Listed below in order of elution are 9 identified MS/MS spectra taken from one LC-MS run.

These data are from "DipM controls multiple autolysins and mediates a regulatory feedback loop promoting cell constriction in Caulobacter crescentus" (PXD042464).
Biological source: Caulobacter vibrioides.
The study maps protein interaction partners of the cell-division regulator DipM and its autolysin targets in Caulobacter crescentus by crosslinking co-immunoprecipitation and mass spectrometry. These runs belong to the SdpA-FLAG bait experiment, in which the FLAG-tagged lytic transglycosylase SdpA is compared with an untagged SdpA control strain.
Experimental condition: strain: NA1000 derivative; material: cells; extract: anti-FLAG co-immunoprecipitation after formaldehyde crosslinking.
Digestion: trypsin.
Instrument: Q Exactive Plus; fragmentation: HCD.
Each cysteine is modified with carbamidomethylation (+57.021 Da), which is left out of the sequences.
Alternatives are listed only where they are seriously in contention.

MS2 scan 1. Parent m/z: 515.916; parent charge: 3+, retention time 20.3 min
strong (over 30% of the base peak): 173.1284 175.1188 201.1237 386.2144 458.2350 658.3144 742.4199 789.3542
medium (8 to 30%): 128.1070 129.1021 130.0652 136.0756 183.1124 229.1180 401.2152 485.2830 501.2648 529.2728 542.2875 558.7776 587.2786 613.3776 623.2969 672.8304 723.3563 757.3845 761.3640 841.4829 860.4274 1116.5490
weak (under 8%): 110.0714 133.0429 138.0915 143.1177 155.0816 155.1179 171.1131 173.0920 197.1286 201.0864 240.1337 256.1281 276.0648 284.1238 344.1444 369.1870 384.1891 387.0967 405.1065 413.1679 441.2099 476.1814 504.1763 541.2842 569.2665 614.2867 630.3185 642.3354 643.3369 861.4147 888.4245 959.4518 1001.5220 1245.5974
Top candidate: GRISDEMVAEGPER (0.99)
Peaks accounted for: 175.12 (y1); 284.12 (EGP internal); 384.19 (y3-NH3); 401.22 (y3); 413.17 (EGPE internal); 441.21 (y4-NH3); 458.24 (y4); 529.27 (b5); 569.27 (y5-H2O); 587.28 (y5); 630.32 (a6); 658.31 (b6); 757.38 (y7); 761.36 (a7); 789.35 (b7); 860.43 (a8); 888.42 (b8)
Likely co-fragmented peptide: VTVEDCVEKVPNR [z=3] - 201.12 (b2); 386.21 (y3); 485.28 (y4); 613.38 (y5); 742.42 (y6); 841.48 (y7); 1001.52 (y8); 1116.55 (y9)

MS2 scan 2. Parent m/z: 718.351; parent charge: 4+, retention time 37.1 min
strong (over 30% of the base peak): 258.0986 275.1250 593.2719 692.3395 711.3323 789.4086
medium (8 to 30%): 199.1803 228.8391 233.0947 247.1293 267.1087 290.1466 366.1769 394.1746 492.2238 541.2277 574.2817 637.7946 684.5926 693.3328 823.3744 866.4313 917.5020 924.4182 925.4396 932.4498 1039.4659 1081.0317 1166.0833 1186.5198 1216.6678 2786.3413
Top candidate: HHHEVAPAQHELGLKFDTMVTMADR (0.99)
Peaks accounted for: 233.09 (TM internal); 247.13 (a2); 267.11 (HE internal); 275.13 (b2); 290.15 (y2); 366.18 (HEV internal); 394.17 (b3-H2O); 492.22 (y4); 541.23 (b4); 593.27 (y5); 692.34 (y6); 711.33 (b6); 823.37 (y7); 924.42 (y8); 932.45 (y16^2+); 1039.47 (y9); 1081.03 (b19-H2O^2+); 1186.52 (y10)

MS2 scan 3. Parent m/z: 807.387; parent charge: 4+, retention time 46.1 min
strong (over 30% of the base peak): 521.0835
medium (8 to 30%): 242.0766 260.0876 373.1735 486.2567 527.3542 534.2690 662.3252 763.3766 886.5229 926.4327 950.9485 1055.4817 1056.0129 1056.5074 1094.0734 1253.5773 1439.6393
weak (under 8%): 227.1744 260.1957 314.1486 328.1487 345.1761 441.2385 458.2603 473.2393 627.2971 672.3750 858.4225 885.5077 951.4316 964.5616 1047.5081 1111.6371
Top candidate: GSDLLSEQGQTPLFDAKGEPTEYTQNCIK (0.90)
Peaks accounted for: 227.17 (LL internal); 242.08 (b3-H2O); 260.09 (b3); 260.20 (y2); 314.15 (QGQ internal); 328.15 (EPT internal); 345.18 (a4); 373.17 (b4); 458.26 (a5); 473.24 (PLFD internal); 486.26 (b5); 534.27 (y4); 627.30 (y10^2+); 662.33 (y5); 672.38 (PLFDAK internal); 763.38 (y6); 926.43 (y7); 950.95 (y16^2+); 1047.51 (y18-NH3^2+); 1055.48 (y8); 1056.01 (y18^2+); 1056.51 (y18^2+ iso1); 1253.58 (y10); 1439.64 (y12)

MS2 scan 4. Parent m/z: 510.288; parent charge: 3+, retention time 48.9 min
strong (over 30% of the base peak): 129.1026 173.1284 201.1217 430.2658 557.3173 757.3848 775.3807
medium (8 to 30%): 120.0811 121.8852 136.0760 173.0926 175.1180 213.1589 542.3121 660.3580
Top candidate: TVVLEIVDTEPSVK (0.90)
Peaks accounted for: 129.10 (y1-H2O); 173.13 (a2); 201.12 (b2); 213.16 (VL internal); 430.27 (y4); 542.31 (b5); 660.36 (y6); 757.38 (y7-H2O); 775.38 (y7)

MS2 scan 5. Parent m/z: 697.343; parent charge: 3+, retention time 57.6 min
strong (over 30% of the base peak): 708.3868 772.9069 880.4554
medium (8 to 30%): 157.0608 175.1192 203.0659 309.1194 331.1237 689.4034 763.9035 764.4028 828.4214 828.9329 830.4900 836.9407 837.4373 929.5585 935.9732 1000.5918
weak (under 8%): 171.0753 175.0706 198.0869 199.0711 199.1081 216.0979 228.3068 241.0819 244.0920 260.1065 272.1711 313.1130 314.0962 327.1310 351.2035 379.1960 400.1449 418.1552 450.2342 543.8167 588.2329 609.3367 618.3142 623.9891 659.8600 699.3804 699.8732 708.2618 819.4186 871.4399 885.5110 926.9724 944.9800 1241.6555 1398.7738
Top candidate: SDQSQEPTMEEILASIRR (0.99)
Peaks accounted for: 175.07 (a2); 175.12 (y1); 198.09 (QS-H2O internal); 199.11 (PT internal); 203.07 (b2); 216.10 (QS internal); 244.09 (DQ internal); 313.11 (b3-H2O); 314.10 (b3-NH3); 331.12 (b3); 400.14 (b4-H2O); 418.16 (b4); 543.82 (y9^2+); 588.23 (PTMEE internal); 609.34 (y10^2+); 659.86 (y11^2+); 699.38 (y12-H2O^2+); 699.87 (y12-NH3^2+); 708.39 (y12^2+); 763.90 (y13-H2O^2+); 764.40 (y13-NH3^2+); 772.91 (y13^2+); 828.42 (y14-NH3^2+); 836.94 (y14^2+); 837.44 (y14^2+ iso1); 871.44 (y15-H2O^2+); 880.46 (y15^2+); 935.97 (y16-NH3^2+)

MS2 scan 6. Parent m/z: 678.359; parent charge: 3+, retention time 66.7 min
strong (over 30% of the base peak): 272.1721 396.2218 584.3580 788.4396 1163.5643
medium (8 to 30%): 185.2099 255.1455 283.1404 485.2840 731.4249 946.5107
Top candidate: LTFPGGALIGCSAGFVNVPR (0.90)
Peaks accounted for: 255.15 (y2-NH3); 272.17 (y2); 283.14 (PGGA internal); 396.22 (PGGAL internal); 485.28 (y4); 584.36 (y5); 731.42 (y6); 788.44 (y7); 946.51 (y9); 1163.56 (y11)

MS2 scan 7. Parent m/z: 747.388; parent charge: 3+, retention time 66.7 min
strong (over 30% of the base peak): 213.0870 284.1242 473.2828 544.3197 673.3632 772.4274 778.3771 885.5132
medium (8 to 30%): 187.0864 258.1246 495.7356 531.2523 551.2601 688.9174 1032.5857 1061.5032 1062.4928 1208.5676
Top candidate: HVEGQLNPDAFFLVEAGALGR (0.99)
Peaks accounted for: 213.09 (PD internal); 284.12 (PDA internal); 473.28 (y5); 495.74 (b9^2+); 531.25 (b10^2+); 544.32 (y6); 551.26 (b5); 673.36 (y7); 772.43 (y8); 778.38 (b7); 885.51 (y9); 1032.59 (y10); 1061.50 (b10); 1208.57 (b11)

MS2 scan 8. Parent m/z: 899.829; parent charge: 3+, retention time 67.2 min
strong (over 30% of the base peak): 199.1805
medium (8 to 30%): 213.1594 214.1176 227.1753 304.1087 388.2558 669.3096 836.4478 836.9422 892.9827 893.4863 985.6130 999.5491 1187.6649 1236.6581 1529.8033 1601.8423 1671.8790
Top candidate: IISESGLNVIAANDLSDGAEKIVAAVK (0.90)
Peaks accounted for: 199.18 (a2); 213.16 (VI internal); 214.12 (NV internal); 227.18 (b2); 388.26 (y4); 836.45 (y17^2+); 836.94 (y17^2+ iso1); 892.98 (y18^2+); 893.49 (y18^2+ iso1); 985.61 (y10); 999.55 (y20^2+); 1187.66 (y12); 1529.80 (y15); 1671.88 (y17)

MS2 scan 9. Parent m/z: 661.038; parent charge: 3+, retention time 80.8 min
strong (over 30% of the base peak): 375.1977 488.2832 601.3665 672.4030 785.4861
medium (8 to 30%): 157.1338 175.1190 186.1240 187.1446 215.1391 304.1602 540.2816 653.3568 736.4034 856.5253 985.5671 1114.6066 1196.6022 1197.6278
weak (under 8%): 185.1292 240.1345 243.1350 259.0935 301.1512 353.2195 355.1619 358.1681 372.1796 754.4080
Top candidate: GKDPAAITLEEALALIAER (0.99)
Peaks accounted for: 157.13 (AI-CO internal); 175.12 (y1); 185.13 (AI internal); 186.12 (b2); 187.14 (IT-CO internal); 215.14 (IT internal); 240.13 (PAA internal); 243.14 (LE internal); 259.09 (EE internal); 301.15 (b3); 304.16 (y2); 353.22 (PAAI internal); 355.16 (DPAA internal); 358.17 (y3-NH3); 375.20 (y3); 488.28 (y4); 540.28 (b6); 601.37 (y5); 653.36 (b7); 672.40 (y6); 736.40 (b8-H2O); 754.41 (b8); 785.49 (y7); 856.53 (y8); 985.57 (y9); 1114.61 (y10); 1196.60 (b12)